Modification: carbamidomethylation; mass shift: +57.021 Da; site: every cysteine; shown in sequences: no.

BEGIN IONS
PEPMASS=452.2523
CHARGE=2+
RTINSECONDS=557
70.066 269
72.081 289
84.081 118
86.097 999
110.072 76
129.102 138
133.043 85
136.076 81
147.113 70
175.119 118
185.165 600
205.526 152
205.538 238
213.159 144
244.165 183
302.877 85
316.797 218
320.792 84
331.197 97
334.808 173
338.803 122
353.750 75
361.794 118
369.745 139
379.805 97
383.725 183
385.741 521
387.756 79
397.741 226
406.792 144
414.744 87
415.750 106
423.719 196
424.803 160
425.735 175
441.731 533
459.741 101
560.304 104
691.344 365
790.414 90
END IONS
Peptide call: IVMTQSPK [confident, 99%]
Modifications: none | Precursor mass error: +0.6 ppm | Intensity explained: 44% | Bond coverage: 6 of 7 | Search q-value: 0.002 | Neutral mass: 902.490 Da | Cleavage: one end was not made by the enzyme | Residues the ladder does not order: T4-Q5
Peaks accounted for:
- Imm-P, 70.07
- Imm-V, 72.08
- Imm-K-17, 84.08
- Imm-L/I, 86.10
- y1-18, 129.10
- y1, 147.11
- a2, 185.17
- b2, 213.16
- y2, 244.17
- y3, 331.20
- y5, 560.30
- y6, 691.34
- y7, 790.41

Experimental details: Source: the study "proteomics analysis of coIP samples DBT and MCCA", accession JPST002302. Species sampled: Mus musculus. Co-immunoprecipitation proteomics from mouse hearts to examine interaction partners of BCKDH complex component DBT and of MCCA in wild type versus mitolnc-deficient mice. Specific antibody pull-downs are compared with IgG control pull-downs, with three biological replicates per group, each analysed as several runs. Sample details: treatment: IgG control pull-down. The proteins were cleaved with trypsin. Acquisition: HCD on Q Exactive.